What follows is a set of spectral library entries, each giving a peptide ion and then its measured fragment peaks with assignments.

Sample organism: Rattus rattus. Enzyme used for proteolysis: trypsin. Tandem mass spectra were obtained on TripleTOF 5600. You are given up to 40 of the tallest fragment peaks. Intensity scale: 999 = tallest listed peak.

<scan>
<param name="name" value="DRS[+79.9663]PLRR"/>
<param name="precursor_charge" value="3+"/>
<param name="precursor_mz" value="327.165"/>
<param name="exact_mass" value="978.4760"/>
<m_z>250.997 174.992 881.505 541.355 899.505 864.466 341.156 439.139 427.271 627.388 321.487 112.087 256.170 661.114 289.161 215.022 313.161 509.277 254.108 309.067 662.980 272.139 329.296</m_z>
<height>999 893 835 459 365 244 190 164 105 100 95 82 74 74 72 69 69 64 63 63 59 58 52</height>
<assignment>"" "" "" "y4" "" "y6" "b3-H3PO4" "b3" "y3-NH3" "" "prec-NH3+++" "immonium R-NH3" "" "" "" "" "" "" "" "" "" "b2" ""</assignment>
</scan>
P(correct): 0.85